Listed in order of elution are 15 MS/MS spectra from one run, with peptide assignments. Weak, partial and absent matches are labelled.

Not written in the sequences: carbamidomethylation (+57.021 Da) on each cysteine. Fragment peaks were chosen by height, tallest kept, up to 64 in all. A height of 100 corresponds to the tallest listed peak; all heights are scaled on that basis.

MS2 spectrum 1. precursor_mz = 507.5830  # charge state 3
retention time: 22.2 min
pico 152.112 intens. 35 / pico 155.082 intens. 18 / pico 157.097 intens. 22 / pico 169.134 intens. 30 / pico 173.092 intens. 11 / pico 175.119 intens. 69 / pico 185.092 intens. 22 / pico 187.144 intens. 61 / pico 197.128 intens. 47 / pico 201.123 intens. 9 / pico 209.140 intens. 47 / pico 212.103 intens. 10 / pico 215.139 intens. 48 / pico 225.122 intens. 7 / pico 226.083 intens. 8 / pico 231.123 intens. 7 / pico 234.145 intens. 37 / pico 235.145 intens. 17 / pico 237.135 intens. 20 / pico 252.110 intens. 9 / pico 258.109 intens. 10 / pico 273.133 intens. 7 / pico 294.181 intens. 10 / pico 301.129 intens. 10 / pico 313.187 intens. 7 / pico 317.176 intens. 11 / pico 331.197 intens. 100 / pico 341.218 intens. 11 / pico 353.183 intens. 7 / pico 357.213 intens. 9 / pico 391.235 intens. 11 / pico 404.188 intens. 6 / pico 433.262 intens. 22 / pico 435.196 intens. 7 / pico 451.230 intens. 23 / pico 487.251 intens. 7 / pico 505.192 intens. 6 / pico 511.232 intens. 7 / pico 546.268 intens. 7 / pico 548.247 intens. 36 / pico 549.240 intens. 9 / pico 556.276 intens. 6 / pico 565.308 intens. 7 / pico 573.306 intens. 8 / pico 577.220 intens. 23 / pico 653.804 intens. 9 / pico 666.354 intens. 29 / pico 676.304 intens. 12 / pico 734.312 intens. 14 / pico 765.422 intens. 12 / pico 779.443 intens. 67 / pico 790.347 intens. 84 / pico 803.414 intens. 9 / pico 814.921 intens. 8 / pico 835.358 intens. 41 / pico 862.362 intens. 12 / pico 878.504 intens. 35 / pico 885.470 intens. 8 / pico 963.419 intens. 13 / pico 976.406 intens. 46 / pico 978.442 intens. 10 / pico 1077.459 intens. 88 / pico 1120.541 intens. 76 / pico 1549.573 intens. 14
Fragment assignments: {"y2": 234.145, "y3": 331.197, "y5": 573.306, "y9": 1120.541, "y11++": 653.804, "b2": 215.139, "y3-H2O": 313.187, "y3-H2O++": 157.097, "y5-NH3": 556.276, "b2-H2O": 197.128, "a2": 187.144, "internal DFRE": 548.247}
Leading candidate: LTADFREDQNPSK (prob. 0.70) / something else (prob. 0.30)

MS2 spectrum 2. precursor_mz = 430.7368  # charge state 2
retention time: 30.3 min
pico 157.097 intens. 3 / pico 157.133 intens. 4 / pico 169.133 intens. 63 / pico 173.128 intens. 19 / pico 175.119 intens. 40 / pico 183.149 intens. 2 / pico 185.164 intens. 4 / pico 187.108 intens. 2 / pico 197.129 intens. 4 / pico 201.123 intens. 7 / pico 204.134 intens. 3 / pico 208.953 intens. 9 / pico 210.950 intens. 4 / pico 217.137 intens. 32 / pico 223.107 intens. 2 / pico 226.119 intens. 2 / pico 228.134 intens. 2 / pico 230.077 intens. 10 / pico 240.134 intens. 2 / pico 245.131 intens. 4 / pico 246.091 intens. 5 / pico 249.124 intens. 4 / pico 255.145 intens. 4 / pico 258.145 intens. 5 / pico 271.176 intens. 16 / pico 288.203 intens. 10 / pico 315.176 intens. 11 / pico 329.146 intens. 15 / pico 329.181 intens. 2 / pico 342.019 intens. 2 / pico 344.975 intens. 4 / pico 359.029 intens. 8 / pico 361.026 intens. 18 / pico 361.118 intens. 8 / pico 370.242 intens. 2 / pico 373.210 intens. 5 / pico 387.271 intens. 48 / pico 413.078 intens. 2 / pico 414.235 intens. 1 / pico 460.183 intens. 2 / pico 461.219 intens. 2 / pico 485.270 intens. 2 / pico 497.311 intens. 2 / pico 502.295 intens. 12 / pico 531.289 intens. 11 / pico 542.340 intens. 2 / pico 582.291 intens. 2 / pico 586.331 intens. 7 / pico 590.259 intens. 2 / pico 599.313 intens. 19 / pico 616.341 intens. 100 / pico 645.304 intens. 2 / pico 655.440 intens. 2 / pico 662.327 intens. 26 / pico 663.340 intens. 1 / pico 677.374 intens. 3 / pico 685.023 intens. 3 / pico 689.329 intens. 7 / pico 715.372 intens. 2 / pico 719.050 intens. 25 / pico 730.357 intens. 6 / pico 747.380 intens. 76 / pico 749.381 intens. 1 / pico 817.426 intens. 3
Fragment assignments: {"y1": 175.119, "y2": 288.203, "y3": 387.271, "y4": 502.295, "y5": 616.341, "y6": 747.380, "b2": 245.131, "y2-NH3": 271.176, "y3-NH3": 370.242, "y4-NH3": 485.270, "y5-NH3": 599.313, "y6-NH3": 730.357, "a2": 217.137, "internal ND": 230.077, "internal MN": 246.091, "internal NDV": 329.146, "internal MND": 361.118, "internal MNDV": 460.183}
Leading candidate: IMNDVIR (prob. 0.98)

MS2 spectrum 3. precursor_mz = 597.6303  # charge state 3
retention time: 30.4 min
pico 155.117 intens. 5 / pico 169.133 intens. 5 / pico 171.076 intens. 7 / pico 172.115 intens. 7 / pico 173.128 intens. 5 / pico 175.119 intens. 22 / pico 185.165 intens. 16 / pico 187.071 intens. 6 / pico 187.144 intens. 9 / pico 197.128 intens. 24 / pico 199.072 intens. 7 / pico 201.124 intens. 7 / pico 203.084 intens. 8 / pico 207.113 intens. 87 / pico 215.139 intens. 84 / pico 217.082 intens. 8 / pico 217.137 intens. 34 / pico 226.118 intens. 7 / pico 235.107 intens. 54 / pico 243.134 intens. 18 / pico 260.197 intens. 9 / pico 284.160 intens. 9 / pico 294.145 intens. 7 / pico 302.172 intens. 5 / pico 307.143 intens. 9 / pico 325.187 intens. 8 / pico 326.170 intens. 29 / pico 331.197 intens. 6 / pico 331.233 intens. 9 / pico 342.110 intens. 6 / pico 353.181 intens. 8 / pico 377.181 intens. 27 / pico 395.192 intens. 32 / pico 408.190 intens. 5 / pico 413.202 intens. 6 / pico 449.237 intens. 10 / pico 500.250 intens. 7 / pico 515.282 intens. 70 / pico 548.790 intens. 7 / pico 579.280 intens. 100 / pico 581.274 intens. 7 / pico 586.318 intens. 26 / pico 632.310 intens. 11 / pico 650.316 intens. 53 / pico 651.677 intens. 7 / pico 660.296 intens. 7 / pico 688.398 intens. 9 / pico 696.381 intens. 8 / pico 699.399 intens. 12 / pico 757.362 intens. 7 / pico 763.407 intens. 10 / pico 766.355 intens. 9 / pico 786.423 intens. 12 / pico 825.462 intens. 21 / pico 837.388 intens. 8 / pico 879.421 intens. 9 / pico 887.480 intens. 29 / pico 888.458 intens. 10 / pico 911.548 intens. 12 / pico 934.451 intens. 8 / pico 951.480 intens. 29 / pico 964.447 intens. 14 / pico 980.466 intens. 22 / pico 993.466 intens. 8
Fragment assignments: none
Leading candidate: no confident match

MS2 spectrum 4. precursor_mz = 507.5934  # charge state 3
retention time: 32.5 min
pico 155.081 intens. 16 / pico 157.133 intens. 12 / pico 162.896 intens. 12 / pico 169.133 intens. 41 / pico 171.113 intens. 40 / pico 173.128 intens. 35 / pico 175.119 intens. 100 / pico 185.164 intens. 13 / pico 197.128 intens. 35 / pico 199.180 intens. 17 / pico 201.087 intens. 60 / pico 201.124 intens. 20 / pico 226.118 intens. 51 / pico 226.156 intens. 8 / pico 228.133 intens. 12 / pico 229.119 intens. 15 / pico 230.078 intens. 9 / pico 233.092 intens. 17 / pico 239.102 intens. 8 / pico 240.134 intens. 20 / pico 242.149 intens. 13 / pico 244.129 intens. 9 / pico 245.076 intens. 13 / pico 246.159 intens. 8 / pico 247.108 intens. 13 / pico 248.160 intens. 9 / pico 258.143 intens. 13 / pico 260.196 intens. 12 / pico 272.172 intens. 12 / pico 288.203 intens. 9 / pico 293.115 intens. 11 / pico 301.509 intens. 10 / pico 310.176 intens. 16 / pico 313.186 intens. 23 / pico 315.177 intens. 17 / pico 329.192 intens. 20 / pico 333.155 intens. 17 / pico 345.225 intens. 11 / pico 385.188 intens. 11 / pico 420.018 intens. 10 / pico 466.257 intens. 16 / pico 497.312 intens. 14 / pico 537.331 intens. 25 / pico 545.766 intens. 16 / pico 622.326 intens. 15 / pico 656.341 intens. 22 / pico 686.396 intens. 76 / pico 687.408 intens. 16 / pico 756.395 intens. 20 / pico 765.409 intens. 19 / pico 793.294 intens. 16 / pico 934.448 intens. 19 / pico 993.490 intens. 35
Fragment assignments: none
Leading candidate: none found

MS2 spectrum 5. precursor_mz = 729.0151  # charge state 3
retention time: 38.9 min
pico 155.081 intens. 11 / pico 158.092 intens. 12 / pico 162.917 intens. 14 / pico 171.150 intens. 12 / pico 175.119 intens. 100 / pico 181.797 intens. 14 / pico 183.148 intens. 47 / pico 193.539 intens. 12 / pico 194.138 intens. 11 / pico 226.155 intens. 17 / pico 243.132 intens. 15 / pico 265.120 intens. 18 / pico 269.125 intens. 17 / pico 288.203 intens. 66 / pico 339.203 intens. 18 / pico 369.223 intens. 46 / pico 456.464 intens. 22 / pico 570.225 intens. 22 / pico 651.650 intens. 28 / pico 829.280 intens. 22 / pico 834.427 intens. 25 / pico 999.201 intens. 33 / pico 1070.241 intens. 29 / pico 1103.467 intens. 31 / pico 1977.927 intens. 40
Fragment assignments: none
Leading candidate: unidentified

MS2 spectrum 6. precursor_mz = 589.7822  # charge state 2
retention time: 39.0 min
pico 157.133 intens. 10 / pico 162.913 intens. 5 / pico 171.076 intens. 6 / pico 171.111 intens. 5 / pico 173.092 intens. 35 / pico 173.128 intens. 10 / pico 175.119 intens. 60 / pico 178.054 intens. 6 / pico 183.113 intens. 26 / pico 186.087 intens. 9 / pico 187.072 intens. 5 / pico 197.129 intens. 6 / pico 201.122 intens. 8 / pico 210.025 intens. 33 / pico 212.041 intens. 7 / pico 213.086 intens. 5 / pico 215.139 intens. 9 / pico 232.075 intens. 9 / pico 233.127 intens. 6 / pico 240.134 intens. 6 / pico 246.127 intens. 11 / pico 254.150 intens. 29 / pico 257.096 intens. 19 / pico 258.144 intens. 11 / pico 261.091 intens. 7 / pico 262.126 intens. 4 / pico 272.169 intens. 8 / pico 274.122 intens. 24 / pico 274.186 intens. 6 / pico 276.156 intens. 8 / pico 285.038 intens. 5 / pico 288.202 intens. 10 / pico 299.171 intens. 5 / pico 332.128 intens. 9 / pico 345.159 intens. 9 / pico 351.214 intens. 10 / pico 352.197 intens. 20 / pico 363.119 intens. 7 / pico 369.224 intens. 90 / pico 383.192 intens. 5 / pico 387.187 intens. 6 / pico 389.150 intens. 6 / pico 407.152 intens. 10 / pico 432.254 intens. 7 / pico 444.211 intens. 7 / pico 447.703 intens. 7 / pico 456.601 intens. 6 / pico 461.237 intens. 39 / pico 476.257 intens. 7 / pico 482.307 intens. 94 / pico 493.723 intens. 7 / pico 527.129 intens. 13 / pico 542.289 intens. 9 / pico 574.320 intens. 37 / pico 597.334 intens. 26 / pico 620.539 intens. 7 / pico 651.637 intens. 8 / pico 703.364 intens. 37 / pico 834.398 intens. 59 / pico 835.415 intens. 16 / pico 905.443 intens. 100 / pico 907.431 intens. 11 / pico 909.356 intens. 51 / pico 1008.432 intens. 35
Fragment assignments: {"y2": 276.156, "y4": 461.237, "y5": 574.320, "y6": 703.364, "y7": 834.398, "y8": 905.443, "b2": 274.122, "b3": 345.159, "y2-H2O": 258.144, "y3-NH3": 387.187, "y4-NH3": 444.211, "a2": 246.127, "internal LGQ": 299.171, "internal AME": 332.128, "internal CAM": 363.119}
Leading candidate: LCAMELGQEK (prob. 0.95)

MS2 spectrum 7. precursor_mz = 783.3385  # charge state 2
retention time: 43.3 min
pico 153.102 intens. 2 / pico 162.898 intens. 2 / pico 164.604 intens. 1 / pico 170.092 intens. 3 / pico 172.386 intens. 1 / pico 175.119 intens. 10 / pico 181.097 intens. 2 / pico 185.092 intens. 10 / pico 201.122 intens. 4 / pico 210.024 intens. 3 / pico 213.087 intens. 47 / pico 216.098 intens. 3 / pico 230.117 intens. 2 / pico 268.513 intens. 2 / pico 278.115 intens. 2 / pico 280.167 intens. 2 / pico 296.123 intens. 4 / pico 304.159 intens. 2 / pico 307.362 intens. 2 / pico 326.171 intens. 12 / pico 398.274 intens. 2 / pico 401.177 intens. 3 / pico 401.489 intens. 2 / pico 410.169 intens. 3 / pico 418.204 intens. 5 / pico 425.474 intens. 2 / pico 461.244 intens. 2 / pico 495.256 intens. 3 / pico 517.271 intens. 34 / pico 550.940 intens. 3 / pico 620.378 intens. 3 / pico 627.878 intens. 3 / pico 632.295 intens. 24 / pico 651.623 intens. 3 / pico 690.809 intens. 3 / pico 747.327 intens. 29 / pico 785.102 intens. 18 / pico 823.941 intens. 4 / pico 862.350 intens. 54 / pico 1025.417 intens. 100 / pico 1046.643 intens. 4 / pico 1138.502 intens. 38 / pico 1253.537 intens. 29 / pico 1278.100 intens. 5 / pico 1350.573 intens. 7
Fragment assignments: none
Leading candidate: no reliable match

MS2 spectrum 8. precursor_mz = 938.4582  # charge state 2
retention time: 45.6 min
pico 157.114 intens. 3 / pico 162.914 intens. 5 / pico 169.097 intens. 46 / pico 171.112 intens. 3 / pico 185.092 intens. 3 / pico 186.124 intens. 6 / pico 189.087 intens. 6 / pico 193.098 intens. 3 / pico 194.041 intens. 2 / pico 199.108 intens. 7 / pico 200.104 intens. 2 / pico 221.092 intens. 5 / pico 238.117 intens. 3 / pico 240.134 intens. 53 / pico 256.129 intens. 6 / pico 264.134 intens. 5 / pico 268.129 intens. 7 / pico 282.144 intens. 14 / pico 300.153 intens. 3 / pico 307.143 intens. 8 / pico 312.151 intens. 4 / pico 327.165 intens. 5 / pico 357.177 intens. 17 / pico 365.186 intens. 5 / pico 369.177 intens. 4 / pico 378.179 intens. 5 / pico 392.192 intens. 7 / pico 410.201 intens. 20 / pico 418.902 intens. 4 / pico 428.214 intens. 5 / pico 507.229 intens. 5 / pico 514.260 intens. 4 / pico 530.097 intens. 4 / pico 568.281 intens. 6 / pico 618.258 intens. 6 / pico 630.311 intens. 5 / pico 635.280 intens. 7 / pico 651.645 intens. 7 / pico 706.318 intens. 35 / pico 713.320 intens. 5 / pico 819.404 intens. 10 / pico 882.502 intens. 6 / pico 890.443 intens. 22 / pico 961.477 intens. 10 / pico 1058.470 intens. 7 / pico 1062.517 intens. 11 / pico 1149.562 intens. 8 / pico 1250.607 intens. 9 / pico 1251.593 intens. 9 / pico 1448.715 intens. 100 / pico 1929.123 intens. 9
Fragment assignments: none
Leading candidate: unknown

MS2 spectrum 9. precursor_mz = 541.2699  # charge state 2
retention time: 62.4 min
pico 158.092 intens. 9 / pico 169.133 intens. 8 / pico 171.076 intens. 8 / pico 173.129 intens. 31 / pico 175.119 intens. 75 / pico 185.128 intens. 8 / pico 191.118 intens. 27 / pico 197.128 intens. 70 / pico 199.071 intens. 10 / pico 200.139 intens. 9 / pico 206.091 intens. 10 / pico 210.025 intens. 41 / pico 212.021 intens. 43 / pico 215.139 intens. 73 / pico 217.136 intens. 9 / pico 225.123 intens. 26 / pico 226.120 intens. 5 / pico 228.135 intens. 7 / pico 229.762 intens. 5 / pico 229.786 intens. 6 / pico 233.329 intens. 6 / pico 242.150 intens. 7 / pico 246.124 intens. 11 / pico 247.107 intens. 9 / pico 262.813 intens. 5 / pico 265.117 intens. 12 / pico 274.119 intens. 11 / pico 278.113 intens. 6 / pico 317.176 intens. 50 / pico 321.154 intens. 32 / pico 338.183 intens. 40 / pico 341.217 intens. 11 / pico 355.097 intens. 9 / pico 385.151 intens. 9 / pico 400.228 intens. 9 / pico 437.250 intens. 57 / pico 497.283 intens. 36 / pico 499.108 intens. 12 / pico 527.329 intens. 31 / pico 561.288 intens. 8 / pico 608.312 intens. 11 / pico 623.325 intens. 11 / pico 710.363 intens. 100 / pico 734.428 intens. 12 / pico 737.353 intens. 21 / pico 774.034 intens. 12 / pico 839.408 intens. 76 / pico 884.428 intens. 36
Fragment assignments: {"y1": 175.119, "y2": 338.183, "y3": 437.250, "y4": 623.325, "y5": 710.363, "y6": 839.408, "y1-NH3": 158.092, "y2-NH3": 321.154, "b2-H2O": 225.123, "a2": 215.139, "internal SW-CO": 246.124, "internal SW": 274.119}
Leading candidate: EIESWVYR (prob. 0.99)

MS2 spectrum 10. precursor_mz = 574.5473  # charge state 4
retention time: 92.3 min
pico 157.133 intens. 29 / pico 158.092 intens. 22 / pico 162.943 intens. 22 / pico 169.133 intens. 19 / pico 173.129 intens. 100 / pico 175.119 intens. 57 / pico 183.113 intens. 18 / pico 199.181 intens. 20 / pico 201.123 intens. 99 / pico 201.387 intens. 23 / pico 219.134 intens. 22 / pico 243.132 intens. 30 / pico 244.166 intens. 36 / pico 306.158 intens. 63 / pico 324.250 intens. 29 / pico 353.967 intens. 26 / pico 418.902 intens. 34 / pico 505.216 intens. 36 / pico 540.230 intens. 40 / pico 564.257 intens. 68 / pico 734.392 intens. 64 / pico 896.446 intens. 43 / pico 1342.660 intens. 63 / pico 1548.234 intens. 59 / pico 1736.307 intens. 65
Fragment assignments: none
Leading candidate: unknown

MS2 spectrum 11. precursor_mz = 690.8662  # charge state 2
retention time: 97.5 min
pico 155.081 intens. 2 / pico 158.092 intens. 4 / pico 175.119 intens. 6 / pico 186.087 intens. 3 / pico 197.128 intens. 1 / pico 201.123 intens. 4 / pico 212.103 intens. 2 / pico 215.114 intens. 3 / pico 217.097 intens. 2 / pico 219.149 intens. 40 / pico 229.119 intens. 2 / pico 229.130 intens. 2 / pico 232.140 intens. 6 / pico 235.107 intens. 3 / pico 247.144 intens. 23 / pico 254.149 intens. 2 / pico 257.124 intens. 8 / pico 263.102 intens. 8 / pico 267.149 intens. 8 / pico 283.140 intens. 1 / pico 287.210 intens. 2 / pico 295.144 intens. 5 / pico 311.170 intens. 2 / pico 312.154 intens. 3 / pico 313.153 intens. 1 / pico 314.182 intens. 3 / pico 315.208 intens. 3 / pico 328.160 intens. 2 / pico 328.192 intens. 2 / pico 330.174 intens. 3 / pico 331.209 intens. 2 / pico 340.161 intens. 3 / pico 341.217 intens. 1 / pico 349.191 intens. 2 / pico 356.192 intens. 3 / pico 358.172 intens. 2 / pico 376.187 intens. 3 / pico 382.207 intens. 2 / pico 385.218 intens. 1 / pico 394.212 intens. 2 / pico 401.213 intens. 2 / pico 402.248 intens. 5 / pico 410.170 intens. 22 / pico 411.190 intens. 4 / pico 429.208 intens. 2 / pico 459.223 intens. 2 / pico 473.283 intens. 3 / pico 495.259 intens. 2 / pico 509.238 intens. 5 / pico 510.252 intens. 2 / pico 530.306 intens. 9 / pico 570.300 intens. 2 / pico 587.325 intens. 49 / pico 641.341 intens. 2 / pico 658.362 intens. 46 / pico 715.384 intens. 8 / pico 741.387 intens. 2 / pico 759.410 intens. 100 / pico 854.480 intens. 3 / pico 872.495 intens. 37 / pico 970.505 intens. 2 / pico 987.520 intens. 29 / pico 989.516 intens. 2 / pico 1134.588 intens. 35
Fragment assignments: {"y1": 175.119, "y3": 401.213, "y5": 658.362, "y9": 1134.588, "b2": 247.144, "y1-NH3": 158.092, "b2-H2O": 229.130, "a2": 219.149, "internal FYAI": 495.259}
Leading candidate: VFYAIETREPR (prob. 0.60) / something else (prob. 0.40)

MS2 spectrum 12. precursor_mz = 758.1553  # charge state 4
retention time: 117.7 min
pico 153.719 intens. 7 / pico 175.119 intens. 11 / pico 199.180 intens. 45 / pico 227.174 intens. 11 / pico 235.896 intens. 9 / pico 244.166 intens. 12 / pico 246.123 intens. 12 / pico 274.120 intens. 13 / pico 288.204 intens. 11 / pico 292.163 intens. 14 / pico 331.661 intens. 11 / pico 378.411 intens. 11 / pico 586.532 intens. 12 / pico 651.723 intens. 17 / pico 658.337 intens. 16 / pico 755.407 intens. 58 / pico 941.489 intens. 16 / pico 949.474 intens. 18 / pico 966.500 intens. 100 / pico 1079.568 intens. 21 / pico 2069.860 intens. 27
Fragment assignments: {"y1": 175.119, "y6": 755.407, "y8": 966.500, "y9": 1079.568, "b2": 227.174, "b6": 658.337, "y8-NH3": 949.474, "a2": 199.180, "internal YK": 292.163}
Leading candidate: LINDTTAVALAYGIYKQDLPNPEEKPR (prob. 0.60) / something else (prob. 0.40)

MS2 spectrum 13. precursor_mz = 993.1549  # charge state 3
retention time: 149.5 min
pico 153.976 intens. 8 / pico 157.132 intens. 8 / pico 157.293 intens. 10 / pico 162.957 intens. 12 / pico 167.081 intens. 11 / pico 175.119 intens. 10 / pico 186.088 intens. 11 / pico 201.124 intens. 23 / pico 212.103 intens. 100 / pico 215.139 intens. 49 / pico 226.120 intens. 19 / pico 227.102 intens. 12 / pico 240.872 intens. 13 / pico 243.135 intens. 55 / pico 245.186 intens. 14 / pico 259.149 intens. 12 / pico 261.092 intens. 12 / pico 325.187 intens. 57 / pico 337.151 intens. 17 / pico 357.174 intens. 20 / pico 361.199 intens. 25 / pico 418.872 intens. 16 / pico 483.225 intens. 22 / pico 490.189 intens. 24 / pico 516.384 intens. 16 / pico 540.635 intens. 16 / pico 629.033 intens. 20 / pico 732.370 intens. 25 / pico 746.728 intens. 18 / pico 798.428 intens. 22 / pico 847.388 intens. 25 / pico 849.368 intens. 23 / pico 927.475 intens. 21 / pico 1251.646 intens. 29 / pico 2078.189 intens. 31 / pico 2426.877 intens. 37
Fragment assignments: none
Leading candidate: none found

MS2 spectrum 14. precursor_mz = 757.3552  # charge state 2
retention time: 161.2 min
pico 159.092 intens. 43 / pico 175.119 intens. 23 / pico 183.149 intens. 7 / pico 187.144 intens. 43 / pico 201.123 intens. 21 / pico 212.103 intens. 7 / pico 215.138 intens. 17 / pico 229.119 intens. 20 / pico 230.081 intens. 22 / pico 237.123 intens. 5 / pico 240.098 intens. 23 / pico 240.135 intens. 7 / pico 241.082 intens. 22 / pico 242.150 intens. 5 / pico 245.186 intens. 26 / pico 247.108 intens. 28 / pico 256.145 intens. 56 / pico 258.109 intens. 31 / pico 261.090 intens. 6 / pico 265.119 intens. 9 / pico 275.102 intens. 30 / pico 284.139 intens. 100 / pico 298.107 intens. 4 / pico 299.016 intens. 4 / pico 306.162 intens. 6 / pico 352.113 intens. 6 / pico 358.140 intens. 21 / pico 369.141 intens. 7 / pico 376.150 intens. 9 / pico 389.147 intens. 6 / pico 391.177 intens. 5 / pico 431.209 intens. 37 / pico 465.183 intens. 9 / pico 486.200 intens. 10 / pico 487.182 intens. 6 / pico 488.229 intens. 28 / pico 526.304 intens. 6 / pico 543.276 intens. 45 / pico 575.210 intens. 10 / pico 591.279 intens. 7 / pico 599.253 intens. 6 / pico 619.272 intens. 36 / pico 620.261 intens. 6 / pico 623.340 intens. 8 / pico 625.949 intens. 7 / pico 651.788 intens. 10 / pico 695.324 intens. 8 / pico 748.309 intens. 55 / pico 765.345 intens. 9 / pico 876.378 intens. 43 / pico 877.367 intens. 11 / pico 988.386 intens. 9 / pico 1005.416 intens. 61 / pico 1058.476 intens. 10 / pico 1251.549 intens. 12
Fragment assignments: none
Leading candidate: no reliable match

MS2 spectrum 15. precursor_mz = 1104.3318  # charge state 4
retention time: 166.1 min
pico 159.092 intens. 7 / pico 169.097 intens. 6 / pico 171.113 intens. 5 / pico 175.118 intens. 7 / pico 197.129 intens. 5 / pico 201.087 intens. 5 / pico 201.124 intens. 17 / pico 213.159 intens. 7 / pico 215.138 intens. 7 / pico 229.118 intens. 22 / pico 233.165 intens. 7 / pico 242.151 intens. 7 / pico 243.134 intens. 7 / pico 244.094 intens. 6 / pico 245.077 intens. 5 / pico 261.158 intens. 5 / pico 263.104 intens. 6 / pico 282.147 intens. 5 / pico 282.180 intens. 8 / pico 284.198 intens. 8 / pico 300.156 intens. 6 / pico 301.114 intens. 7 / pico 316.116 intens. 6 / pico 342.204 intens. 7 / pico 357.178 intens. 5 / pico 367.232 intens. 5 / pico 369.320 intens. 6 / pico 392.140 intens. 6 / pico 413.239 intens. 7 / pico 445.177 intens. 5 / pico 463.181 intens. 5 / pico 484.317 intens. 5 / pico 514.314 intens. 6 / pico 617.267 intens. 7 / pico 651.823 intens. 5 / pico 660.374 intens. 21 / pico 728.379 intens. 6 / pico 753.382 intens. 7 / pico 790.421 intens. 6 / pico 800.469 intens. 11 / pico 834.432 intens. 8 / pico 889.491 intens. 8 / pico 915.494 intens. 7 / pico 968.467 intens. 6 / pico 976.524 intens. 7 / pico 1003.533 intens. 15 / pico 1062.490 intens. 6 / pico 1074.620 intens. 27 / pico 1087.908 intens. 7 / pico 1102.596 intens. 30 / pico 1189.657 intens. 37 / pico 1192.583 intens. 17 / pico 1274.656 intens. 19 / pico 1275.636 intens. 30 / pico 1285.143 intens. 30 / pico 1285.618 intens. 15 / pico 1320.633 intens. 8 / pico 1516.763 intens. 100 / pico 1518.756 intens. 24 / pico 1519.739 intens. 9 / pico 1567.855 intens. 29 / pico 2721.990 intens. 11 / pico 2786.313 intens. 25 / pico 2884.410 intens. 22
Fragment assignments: {"y4": 514.314, "y6": 790.421, "y7": 889.491, "y10": 1192.583, "y12": 1320.633, "y14": 1516.763, "b2": 261.158, "b8": 1003.533, "b9": 1102.596, "b11": 1274.656, "y12-H2O++": 651.823, "b29-NH3++": 1567.855, "a2": 233.165, "internal LVA": 284.198, "internal LAD": 300.156, "internal GDQ": 301.114, "internal IVE": 342.204, "internal LQD": 357.178, "internal LADL": 413.239}
Leading candidate: FLQDRPFVVGDQISLADLVAIVEIMQPVGAGMDVFENRPK (prob. 0.90)

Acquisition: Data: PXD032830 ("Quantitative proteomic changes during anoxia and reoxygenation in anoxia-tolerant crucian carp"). The study asks how the proteome of the anoxia-tolerant crucian carp responds to anoxia and reoxygenation. Brain, heart and liver from fish kept in normoxia, five days of anoxia, or five days of anoxia plus one day of reoxygenation (six fish per group) were analysed by label-free proteomics. Experimental condition: organism: Carassius carassius. Protein cleavage by trypsin. Instrument: Q Exactive.